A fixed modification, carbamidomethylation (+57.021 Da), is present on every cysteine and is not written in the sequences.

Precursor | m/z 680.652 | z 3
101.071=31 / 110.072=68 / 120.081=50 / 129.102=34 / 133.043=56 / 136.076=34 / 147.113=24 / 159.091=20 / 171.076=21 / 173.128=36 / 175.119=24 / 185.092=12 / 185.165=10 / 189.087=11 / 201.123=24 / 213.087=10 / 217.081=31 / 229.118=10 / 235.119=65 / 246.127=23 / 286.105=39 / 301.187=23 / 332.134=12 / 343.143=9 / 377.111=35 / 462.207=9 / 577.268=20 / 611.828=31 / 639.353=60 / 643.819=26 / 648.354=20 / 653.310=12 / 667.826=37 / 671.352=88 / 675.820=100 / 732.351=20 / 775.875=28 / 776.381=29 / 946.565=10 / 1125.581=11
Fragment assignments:
  147.11 y1
  577.27 y5
  675.82 y12²⁺
  775.88 y14²⁺
  217.08 b2
  377.11 b3
  732.35 b13²⁺
  129.10 y1-H2O
  462.21 y4-H2O
  643.82 y12-CH4SO²⁺
  189.09 a2
  120.08 imm F
  133.04 imm C(cam)
  776.38 y14²⁺+i
Proposed sequence: TDCLSLPSFENAKPM(+15.99)GEK
Certainty: high, 90%
Mods: oxidation on M15; Molecular formula: C86H138N22O31S2; Theoretical neutral mass: 2038.9340 Da; Explained intensity: 39%; Backbone bonds with an ion: 6 of 17; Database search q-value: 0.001; Neutral mass: 2038.934 Da; Residues the ladder does not order: T1-D2, S5-L6, P7-K13, P14-E17

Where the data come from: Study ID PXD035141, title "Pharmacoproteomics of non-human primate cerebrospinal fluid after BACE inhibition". The sample was taken from Macaca mulatta. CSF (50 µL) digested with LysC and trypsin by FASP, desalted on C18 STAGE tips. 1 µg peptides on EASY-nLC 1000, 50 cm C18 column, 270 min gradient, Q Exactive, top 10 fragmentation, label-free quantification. Recorded for this sample: material: cerebrospinal fluid. Digestion enzyme: trypsin. Fragmentation was carried out by HCD, with Q Exactive as the instrument.